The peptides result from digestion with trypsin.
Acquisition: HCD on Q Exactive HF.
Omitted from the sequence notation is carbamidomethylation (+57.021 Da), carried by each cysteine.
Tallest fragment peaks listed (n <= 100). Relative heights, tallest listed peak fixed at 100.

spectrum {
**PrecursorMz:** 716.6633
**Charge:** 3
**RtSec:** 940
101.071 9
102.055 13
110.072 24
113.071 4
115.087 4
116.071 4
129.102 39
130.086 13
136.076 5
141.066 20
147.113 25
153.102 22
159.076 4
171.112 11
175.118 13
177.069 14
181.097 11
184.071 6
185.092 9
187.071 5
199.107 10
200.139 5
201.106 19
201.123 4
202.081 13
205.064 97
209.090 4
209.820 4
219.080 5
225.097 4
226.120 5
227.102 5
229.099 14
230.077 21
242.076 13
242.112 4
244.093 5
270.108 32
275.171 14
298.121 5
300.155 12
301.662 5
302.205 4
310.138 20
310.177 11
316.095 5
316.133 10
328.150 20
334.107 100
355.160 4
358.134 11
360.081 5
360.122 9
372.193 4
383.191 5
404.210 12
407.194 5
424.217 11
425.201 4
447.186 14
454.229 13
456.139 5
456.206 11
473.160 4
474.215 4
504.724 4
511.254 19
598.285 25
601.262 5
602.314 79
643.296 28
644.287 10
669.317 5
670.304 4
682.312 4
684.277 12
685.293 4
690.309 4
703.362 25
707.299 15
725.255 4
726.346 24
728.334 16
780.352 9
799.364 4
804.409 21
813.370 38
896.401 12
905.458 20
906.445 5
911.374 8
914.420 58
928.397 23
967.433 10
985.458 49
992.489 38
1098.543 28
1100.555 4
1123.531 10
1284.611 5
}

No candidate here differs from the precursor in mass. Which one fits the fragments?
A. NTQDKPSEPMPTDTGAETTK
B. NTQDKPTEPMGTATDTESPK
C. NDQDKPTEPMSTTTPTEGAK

Answer: C
b and y ions matched to peaks: 1 for A, 3 for B and 16 for C.

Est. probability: 99%
Fragment ions: [(101.071, "imm(Q)"), (102.055, "imm(E)"), (129.102, "y1-H2O"), (130.086, "y1-NH3"), (147.113, "y1"), (200.139, "y2-H2O"), (201.123, "y2-NH3"), (202.081, "a2"), (230.077, "b2"), (275.171, "y3"), (298.121, "int PMS-H2O"), (300.155, "int TTP"), (301.662, "y6 2+"), (310.138, "int PTE-H2O"), (316.133, "int PMS"), (328.150, "int PTE"), (358.134, "b3"), (404.210, "y4"), (425.201, "int PTEP"), (456.139, "b4-NH3"), (456.206, "int PTEGA"), (473.160, "b4"), (601.262, "b5"), (602.314, "y6"), (703.362, "y7"), (799.364, "b7"), (804.409, "y8"), (905.458, "y9"), (911.374, "b8-NH3"), (928.397, "b8"), (992.489, "y10"), (1123.531, "y11")]
Likely also present: M[Oxidation]GELATSGASSNYK (2+), giving b2 205.064, y2 310.177, b3 334.107, y3 424.217, y4 511.254, y5 598.285, y6 669.317, y7 726.346, y8 813.370, y9 914.420, y10 985.458, y11 1098.543, y13 1284.611